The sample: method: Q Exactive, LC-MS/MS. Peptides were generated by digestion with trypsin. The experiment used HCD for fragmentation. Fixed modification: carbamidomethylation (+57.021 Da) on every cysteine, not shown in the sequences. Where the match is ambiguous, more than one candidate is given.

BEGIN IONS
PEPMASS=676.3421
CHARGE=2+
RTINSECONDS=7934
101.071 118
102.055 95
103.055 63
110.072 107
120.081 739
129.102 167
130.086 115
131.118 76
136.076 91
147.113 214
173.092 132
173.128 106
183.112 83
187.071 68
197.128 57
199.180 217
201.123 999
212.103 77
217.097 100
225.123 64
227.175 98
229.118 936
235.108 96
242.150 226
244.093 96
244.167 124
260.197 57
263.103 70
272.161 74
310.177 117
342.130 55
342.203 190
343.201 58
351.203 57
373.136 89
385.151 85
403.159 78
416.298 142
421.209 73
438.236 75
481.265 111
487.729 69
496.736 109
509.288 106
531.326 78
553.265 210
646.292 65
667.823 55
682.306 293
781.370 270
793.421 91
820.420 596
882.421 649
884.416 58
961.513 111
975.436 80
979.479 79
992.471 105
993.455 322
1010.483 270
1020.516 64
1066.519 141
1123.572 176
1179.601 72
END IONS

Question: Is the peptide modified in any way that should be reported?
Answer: Nope.

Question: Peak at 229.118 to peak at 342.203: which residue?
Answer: Taking the difference yields 113.085, in agreement with leucine or isoleucine (L/I), residue mass 113.084.

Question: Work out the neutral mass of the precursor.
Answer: In daltons, 1350.670, from (m/z − 1.00728) × 2.

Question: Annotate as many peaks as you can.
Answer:
m/z 201.12: a2
m/z 229.12: b2
m/z 882.42: y7
m/z 993.46: y8-NH3
m/z 682.31: y5
m/z 1010.48: y8
m/z 781.37: y6
m/z 242.15: internal LQ
m/z 199.18: internal LL-CO
m/z 147.11: y1
m/z 553.27: y4
m/z 342.20: b3
m/z 1123.57: y9
m/z 129.10: y1-H2O
m/z 101.07: Imm-Q
m/z 310.18: y2
m/z 130.09: y1-NH3
m/z 496.74: y8-H2O++
m/z 992.47: y8-H2O
m/z 227.18: internal LL
m/z 244.09: internal DQ
m/z 102.06: Imm-E
m/z 136.08: Imm-Y
m/z 373.14: internal EDQ
m/z 438.24: y3
m/z 421.21: y3-NH3
m/z 343.20: internal LQT
m/z 667.82: precursor-NH3++

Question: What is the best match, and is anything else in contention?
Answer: DLLQTVEDQYK
Confidence: firm, 99%

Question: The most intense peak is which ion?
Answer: m/z 201.123 is identified as a2, representing the first 2 residues (DL), charge 1+, minus CO.

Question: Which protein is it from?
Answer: Angiopoietin-related protein 3 (ANGPTL3, Q9Y5C1), residues 177 to 187.